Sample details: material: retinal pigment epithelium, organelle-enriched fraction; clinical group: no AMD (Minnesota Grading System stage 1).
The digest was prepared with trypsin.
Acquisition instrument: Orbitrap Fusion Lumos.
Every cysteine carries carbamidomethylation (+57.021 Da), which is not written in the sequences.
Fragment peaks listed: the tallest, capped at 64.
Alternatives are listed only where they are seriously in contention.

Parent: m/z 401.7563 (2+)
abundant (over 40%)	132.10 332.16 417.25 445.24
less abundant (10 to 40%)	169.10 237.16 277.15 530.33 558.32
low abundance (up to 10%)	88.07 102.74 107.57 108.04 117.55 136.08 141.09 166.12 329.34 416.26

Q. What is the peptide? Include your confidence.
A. FIPSLLI
Assignment confidence: high, 90%
Alternative assignments: FLPSLLL (very low, 5%)

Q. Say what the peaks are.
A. 132.10 -> y1; 445.24 -> b4; 558.32 -> b5; 417.25 -> a4; 530.33 -> a5

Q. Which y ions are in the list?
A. y1.